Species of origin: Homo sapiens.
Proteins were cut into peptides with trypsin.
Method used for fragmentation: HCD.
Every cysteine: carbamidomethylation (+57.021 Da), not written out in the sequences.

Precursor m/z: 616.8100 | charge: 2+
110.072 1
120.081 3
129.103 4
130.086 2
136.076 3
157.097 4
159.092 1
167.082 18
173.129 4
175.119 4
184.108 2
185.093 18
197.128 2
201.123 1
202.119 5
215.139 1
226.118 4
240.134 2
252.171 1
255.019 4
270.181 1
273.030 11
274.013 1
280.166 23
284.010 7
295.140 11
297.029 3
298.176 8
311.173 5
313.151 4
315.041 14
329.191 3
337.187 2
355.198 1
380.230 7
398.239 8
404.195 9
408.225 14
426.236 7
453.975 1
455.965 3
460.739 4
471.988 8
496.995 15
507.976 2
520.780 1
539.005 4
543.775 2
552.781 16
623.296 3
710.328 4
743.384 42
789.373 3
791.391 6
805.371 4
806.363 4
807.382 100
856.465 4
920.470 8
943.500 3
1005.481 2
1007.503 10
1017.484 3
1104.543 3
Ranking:
- GAPSLPSFM[Oxidation]GPR (confident, 99%)
Calculated mass: 1231.6019 Da
Mass error: +2.8 ppm
Protein: Leucine zipper putative tumor suppressor 2 (LZTS2, Q9BRK4)
Position in protein: 157-168
Taxon: Homo sapiens
Stretches of unproven order: G1-A2, F8-M9, G10-P11
Labelled peaks:
110.072 1 none
120.081 3 immonium F
129.103 4 none
130.086 2 none
136.076 3 none
157.097 4 PS-28 internal
159.092 1 none
167.082 18 PS-18 internal
173.129 4 SL-28 internal
175.119 4 y1
184.108 2 none
185.093 18 PS internal
197.128 2 none
201.123 1 SL internal
202.119 5 none
215.139 1 none
226.118 4 b3
240.134 2 none
252.171 1 none
255.019 4 none
270.181 1 none
273.030 11 none
274.013 1 none
280.166 23 PSL-18 internal
284.010 7 none
295.140 11 b4-18
297.029 3 none
298.176 8 PSL internal
311.173 5 none
313.151 4 b4
315.041 14 none
329.191 3 y3
337.187 2 none
355.198 1 none
380.230 7 none
398.239 8 a5
404.195 9 y7^2
408.225 14 b5-18
426.236 7 b5
453.975 1 none
455.965 3 none
460.739 4 y8^2
471.988 8 none
496.995 15 none
507.976 2 none
520.780 1 y10-64^2
539.005 4 none
543.775 2 y10-18^2
552.781 16 y10^2
623.296 3 y5
710.328 4 y6
743.384 42 y7-64
789.373 3 y7-18
791.391 6 none
805.371 4 none
806.363 4 none
807.382 100 y7
856.465 4 y8-64
920.470 8 y8
943.500 3 y9-64
1005.481 2 none
1007.503 10 y9
1017.484 3 none
1104.543 3 y10